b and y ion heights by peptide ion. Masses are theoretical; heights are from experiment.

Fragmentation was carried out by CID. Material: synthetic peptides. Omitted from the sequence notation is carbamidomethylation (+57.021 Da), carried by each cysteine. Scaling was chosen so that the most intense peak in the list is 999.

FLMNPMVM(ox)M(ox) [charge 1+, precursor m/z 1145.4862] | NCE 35
-----
412.157 60 [y3]
506.243 40 [b4]
543.198 10 [y4]
603.296 20 [b5]
640.250 999 [y5]
734.336 110 [b6]
754.293 290 [y6]
833.405 480 [b7]
885.334 130 [y7]
980.440 460 [b8]
-----

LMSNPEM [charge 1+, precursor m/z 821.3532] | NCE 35
-----
245.132 40 [b2]
279.101 20 [y2]
376.154 999 [y3]
446.207 260 [b4]
490.197 140 [y4]
543.260 60 [b5]
577.229 180 [y5]
672.302 370 [b6]
708.269 40 [y6]
-----

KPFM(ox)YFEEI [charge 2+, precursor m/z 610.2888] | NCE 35
-----
226.155 40 [b2]
261.145 90 [y2]
373.223 50 [b3]
390.187 60 [y3]
480.220 50 [b7++]
520.259 120 [b4]
537.255 80 [y4]
544.742 999 [b8++]
683.322 120 [b5]
700.319 70 [y5]
830.391 300 [b6]
847.354 30 [y6]
959.433 689 [b7]
994.423 70 [y7]
1088.476 839 [b8]
-----

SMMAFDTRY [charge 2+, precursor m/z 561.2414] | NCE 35
-----
182.081 230 [y1]
219.080 270 [b2]
338.182 90 [y2]
350.120 330 [b3]
351.166 50 [y5++]
386.685 20 [y6++]
421.157 410 [b4]
439.230 250 [y3]
452.205 450 [y7++]
470.704 799 [b8++]
517.725 40 [y8++]
554.257 450 [y4]
568.226 50 [b5]
683.253 130 [b6]
701.325 999 [y5]
772.362 689 [y6]
784.300 50 [b7]
903.403 679 [y7]
940.402 569 [b8]
-----

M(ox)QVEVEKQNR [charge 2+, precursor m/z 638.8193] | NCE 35
-----
276.101 270 [b2]
289.162 100 [y2]
375.170 370 [b3]
387.217 40 [y6++]
417.220 330 [y3]
451.738 30 [y7++]
494.742 30 [b8++]
501.272 240 [y8++]
504.212 240 [b4]
545.315 609 [y4]
551.763 20 [b9++]
565.302 60 [y9++]
603.281 190 [b5]
674.358 559 [y5]
732.323 160 [b6]
773.426 549 [y6]
860.418 50 [b7]
902.469 999 [y7]
988.477 60 [b8]
1001.537 679 [y8]
1102.520 70 [b9]
1129.596 30 [y9]
-----

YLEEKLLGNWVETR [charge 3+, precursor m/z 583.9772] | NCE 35
-----
276.167 50 [y2]
277.155 130 [b2]
345.682 20 [y5++]
402.704 20 [y6++]
405.209 150 [y3]
406.197 50 [b3]
431.214 40 [y7++]
445.255 20 [b7++]
487.756 10 [y8++]
504.278 220 [y4]
530.787 20 [b9++]
535.240 10 [b4]
608.346 30 [y10++]
623.827 80 [b10++]
663.335 20 [b5]
672.867 150 [y11++]
690.357 50 [y5]
737.388 999 [y12++]
776.419 30 [b6]
793.930 80 [y13++]
861.421 60 [y7]
889.503 50 [b7]
946.524 20 [b8]
1060.567 30 [b9]
-----